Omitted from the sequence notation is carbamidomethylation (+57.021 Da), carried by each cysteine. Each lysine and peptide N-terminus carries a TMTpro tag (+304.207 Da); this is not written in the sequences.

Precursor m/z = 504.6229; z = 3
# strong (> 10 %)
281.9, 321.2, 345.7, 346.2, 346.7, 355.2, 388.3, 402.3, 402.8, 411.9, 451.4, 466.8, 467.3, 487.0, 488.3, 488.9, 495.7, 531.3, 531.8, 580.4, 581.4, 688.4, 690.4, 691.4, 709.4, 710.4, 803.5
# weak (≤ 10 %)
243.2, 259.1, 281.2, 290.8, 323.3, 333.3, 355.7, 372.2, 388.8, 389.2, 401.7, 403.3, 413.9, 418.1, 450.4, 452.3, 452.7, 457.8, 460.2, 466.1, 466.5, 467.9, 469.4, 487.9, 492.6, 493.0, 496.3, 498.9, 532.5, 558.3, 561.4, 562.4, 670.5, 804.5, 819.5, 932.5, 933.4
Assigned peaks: y2^2+ at 290.8 | b3^2+ at 345.7 | y3^2+ at 355.2 | b4^2+ at 402.3 | y4^2+ at 411.9 | y1 at 451.4 | y1 M+1 at 452.3 | b5-H2O^2+ at 457.8 | b5^2+ at 466.8 | b6^2+ at 531.3 | b2 at 561.4 | y2-H2O at 562.4 | y2 at 580.4 | y2 M+1 at 581.4 | b3 at 690.4 | y3 at 709.4 | y3 M+1 at 710.4 | b4 at 803.5 | b4 M+1 at 804.5 | b5 at 932.5 | b5 M+1 at 933.4
Top candidate: QQEIEEK
Chance of being right: 99%
Chemical formula: C53[13C]14H112N12[15N]4O22
Calculated monoisotopic mass: 1510.8488 Da
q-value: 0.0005
Taxon: Homo sapiens
Observed mass: 1510.847 Da
Residues the ladder does not order: Q1-Q2

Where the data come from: Sample origin: Homo sapiens. Sample conditions: material: cultured cells; extract: OOPS interface (RNA-bound proteins); mixed conditions: mesothelioma patient-derived cell lines 7T, 8T, 13T and healthy primary control cells. The digesting enzyme was trypsin. Spectra were recorded on Orbitrap Fusion Lumos using CID fragmentation. Expect fragment mass errors of up to 0.5 m/z.